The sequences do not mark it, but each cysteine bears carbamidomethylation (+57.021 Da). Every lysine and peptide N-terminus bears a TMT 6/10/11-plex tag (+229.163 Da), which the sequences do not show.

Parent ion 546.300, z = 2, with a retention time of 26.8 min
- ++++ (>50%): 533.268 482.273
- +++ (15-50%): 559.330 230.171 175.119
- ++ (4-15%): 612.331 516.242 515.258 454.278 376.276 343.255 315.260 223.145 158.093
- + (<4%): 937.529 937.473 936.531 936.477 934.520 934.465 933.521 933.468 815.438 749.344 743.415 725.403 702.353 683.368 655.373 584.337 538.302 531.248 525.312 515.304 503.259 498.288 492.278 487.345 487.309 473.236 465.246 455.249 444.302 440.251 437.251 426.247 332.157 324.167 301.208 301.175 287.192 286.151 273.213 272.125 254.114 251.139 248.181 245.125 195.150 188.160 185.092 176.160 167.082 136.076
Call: ITDPSSSR [secure]
Modified residues: only the fixed ones; Explained intensity: 46%; Cleavages seen: 5 of 7; Protein match: Lymphocyte antigen 6H (Ly6h, Q9WUC3); Location: 56-63
Annotation: 158.093 [y1-17], 175.119 [y1], 230.171 [tag ion], 245.125 [y2-17], 254.114 [internal-PSS-18], 272.125 [internal-PSS], 315.260 [a1], 332.157 [y3-17], 343.255 [b1], 444.302 [b2], 515.258 [y5-18], 516.242 [y5-17], 533.268 [y5], 559.330 [b3], 725.403 [b5-18], 743.415 [b5], 749.344 [y7]

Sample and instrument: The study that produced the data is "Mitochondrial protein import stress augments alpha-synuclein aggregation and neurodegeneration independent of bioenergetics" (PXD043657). The origin of the sample is Mus musculus. Experimental condition: material: spinal cord, Triton X-100 insoluble fraction; extract: 0.5% Triton X-100 insoluble fraction. enzyme=trypsin. Acquisition instrument: Orbitrap Fusion Lumos.